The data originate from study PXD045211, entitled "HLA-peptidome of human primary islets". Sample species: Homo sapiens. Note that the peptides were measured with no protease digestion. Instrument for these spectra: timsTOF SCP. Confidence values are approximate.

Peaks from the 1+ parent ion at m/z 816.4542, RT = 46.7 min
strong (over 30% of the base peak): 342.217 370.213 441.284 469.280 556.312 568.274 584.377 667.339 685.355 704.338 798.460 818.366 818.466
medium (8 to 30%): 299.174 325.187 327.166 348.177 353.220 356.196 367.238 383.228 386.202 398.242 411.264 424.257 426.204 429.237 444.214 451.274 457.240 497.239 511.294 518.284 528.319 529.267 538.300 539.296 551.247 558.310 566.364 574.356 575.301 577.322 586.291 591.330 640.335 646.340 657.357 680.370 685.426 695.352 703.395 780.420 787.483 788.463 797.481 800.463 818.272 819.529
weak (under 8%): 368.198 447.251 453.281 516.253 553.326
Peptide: GLAGAVSEL 0.99
PTMs: none; Molecular formula: C35H61N9O13; Monoisotopic mass: 815.4389 Da; Mass error: +9.8 ppm; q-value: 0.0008; Protein's organism: Homo sapiens; Neutral mass: 815.447 Da; Order not fixed by the main ion series: G1-L2
Matched peaks: 299.174 (b_4), 342.217 (a_5), 348.177 (y_3), 370.213 (b_5), 429.237 (y_4-H2O), 441.284 (a_6), 447.251 (y_4), 451.274 (b_6-H2O), 469.280 (b_6), 518.284 (y_5), 528.319 (a_7), 538.300 (b_7-H2O), 539.296 (b_7-H2O iso1), 556.312 (b_7), 575.301 (y_6), 646.340 (y_7), 657.357 (a_8), 667.339 (b_8-H2O), 685.355 (b_8)